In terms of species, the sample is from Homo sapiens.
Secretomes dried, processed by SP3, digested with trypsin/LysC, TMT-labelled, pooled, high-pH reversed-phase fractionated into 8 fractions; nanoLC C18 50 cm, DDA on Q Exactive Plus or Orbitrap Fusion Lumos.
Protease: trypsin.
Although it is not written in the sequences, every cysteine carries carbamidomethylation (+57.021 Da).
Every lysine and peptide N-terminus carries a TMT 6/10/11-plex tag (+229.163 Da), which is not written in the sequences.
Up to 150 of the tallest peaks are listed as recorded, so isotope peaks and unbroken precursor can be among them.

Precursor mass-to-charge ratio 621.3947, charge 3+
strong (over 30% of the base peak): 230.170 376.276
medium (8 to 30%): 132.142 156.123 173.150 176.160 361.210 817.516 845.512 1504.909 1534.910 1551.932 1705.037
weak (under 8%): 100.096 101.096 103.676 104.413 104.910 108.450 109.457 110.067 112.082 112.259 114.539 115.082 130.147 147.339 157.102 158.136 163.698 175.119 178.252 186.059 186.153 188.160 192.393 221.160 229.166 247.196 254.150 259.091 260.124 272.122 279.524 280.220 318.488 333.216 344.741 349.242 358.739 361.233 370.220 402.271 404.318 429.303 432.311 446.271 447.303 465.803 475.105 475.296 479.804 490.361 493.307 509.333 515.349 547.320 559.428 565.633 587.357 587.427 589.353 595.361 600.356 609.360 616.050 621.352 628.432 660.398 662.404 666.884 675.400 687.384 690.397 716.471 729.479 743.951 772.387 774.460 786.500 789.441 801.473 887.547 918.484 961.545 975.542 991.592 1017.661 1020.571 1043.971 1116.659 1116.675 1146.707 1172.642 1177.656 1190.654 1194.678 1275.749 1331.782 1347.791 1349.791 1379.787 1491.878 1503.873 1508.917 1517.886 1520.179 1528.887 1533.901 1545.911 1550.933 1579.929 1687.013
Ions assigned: y1 +K (376.276), y5^2+ (402.271), y7 +IT (1017.661), y7^2+ (509.333), y8 +E (1146.707), y9 +E (1275.749), b1 +K (587.427), b2 +E (716.471), b2^2+ (358.739), b3 +E (845.512), b4^2+ +I (479.804), b6 +TG (1116.659), b7^2+ +T (609.360), b9^2+ +LR (743.951), y2-17 (515.349), y3-17 (628.432), y4-17 (729.479), y5-17 (786.500), y6-17 (887.547), b7-18^2+ (600.356), a1 (559.428), a3 (817.516), int TGT (260.124), intact tag (230.170), reporter (130.147)
Sequences that fit:
* KEEITGTLRK (99%)
Molecular formula: C74[13C]12H151N18[15N]3O23
Monoisotopic mass: 1861.1605 Da
Share of listed intensity explained: 40%
Backbone bonds with an ion: 8 of 9
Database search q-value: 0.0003
Species: Homo sapiens
Measured neutral mass: 1861.162 Da